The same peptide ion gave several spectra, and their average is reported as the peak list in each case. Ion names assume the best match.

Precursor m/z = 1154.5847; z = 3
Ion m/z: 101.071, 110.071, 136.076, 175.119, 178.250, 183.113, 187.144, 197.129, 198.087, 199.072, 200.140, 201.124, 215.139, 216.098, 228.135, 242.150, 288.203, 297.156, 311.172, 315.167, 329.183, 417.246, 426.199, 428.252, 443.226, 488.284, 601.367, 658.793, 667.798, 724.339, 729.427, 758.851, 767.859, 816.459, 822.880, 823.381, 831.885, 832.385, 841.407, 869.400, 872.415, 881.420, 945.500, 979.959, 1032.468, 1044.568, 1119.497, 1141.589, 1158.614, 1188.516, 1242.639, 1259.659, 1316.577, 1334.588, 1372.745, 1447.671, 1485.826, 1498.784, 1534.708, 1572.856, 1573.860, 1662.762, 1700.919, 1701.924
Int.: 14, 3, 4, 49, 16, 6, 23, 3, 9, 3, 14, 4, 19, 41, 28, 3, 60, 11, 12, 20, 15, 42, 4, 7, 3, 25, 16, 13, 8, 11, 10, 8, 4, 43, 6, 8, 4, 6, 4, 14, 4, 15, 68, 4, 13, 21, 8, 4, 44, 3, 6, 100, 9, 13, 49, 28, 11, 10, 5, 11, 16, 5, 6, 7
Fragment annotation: {"175.119": "y1 +R", "288.203": "y2 +I", "417.246": "y3 +E", "488.284": "y4 +A", "601.367": "y5 +L", "729.427": "y6 +Q", "816.459": "y7 +S", "945.500": "y8 +E", "1044.568": "y9 +V", "1158.614": "y10 +N", "1259.659": "y11 +T", "1372.745": "y12 +I", "1485.826": "y13 +L", "1572.856": "y14 +S", "1700.919": "y15 +Q", "215.139": "b2 +TL", "869.400": "b8", "1032.468": "b9 +Y", "1119.497": "b10 +S", "1334.588": "b12 +SQ", "667.798": "b12++", "1447.671": "b13 +L", "724.339": "b13++", "1534.708": "b14 +S", "767.859": "b14++", "1662.762": "b15 +Q", "831.885": "b15++", "881.420": "b16++ +V", "1141.589": "y10-NH3", "1242.639": "y11-NH3", "197.129": "b2-H2O", "426.199": "b8-H2O++", "1188.516": "b11-H2O", "1316.577": "b12-H2O", "658.793": "b12-H2O++", "758.851": "b14-H2O++", "822.880": "b15-H2O++", "872.415": "b16-H2O++", "979.959": "b18-H2O++", "187.144": "a2", "841.407": "a8", "183.113": "int. LS-H2O", "198.087": "int. SQ-H2O", "200.140": "int. QV-CO", "201.124": "int. LS", "216.098": "int. SQ", "228.135": "int. QV", "242.150": "int. QL", "297.156": "int. SQV-H2O", "311.172": "int. SQL-H2O", "315.167": "int. SQV", "329.183": "int. SQL", "428.252": "int. LSQV", "443.226": "int. SQVQ", "101.071": "imm(Q)", "110.071": "imm(H)", "136.076": "imm(Y)", "823.381": "b15-H2O++ iso1", "832.385": "b15++ iso1", "1573.860": "y14 iso1", "1701.924": "y15 iso1"}
Candidate: TLTESEAHYSSQLSQVQSLITNVESQLAEIR (prob. 0.99)
Modifications: none
Chemical formula: C147H241N41O55
Monoisotopic mass: 3460.7322 Da
Explained intensity: 97%
Backbone bonds with an ion: 23 of 30
Protein: Keratin, type I cuticular Ha4 (KRT34, O76011)
Stretches of unproven order: T1-L2, T3-H8, S11-Q12

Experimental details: Sample from Homo sapiens. Fragmentation = HCD.